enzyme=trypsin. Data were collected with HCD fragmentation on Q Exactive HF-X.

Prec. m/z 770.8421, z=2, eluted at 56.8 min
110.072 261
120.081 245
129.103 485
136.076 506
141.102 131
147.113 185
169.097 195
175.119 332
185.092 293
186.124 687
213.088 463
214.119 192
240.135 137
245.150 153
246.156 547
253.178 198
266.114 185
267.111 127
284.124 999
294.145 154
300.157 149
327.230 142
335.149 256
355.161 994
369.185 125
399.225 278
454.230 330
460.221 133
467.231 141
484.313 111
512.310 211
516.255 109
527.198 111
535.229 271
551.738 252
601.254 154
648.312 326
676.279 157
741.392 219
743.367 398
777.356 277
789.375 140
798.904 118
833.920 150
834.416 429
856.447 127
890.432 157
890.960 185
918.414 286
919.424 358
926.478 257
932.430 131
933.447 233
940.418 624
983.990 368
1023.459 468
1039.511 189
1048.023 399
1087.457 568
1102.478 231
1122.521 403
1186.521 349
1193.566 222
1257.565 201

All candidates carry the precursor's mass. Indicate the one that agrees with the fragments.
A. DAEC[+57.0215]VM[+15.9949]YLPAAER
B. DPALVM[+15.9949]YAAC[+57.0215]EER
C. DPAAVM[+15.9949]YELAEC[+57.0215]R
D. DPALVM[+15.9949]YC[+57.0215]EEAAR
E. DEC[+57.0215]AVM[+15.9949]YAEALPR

C. Matching b and y ions: 1 for A, 4 for B, 13 for C, 5 for D and 1 for E.

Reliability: 99%
Matched peaks: 284.124 [b3], 355.161 [b4], 940.418 [y7], 1087.457 [y8], 136.076 [Y immonium], 1023.459 [y8-CH4SO], 213.088 [b2], 1122.521 [y9-CH4SO], 1186.521 [y9], 175.119 [y1], 454.230 [b5], 648.312 [y5], 185.092 [a2], 777.356 [y6], 535.229 [y4], 335.149 [y2], 1193.566 [y10-CH4SO], 1257.565 [y10], 266.114 [b3-H2O], 240.135 [internal PAA]